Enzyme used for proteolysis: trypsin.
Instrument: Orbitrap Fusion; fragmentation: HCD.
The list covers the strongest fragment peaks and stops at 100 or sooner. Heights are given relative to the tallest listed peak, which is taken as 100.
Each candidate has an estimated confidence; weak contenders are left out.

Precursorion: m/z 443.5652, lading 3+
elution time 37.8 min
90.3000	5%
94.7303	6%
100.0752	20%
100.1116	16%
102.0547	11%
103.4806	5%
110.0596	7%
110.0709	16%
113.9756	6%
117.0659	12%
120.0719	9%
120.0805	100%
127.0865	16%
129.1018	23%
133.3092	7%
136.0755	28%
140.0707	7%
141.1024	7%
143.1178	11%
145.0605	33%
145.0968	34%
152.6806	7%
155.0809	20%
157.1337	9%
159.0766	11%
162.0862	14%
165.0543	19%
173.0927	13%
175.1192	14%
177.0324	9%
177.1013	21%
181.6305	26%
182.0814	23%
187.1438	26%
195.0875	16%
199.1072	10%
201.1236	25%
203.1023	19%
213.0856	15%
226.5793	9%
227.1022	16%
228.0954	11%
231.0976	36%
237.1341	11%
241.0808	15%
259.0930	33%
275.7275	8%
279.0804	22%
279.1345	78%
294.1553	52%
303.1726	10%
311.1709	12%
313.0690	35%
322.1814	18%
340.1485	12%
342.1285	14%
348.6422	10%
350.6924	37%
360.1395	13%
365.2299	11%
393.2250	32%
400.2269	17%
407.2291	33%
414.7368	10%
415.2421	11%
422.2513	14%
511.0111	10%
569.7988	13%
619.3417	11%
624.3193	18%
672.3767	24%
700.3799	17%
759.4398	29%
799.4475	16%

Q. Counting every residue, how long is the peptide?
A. 12 residues in total.

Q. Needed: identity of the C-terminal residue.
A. Tyrosine, i.e. Y.

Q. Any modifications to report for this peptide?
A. No modifications to list.

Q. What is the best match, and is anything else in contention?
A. ATEEVVGHVKPY (prob. 0.99)

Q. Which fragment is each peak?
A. 182.0814 y1 | 279.1345 y2 | 407.2291 y3 | 322.1814 y5++ | 700.3799 y6 | 350.6924 y6++ | 799.4475 y7 | 400.2269 y7++ | 173.0927 b2 | 569.7988 y10-H2O++ | 155.0809 b2-H2O | 145.0968 a2 | 294.1553 internal VGH | 342.1285 internal TEE-H2O | 360.1395 internal TEE | 365.2299 internal HVK | 393.2250 internal VVGH | 422.2513 internal GHVK | 102.0547 Imm-E | 110.0709 Imm-H | 136.0755 Imm-Y

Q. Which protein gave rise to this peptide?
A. Acetylornithine deacetylase (At4g17830, Q9C5C4), residues 370 to 381; the same sequence is also encoded elsewhere (other genes: 3).

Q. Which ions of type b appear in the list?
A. b2.

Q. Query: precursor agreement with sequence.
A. Referenced to the computed m/z of 443.5663, the error is -2.6 ppm.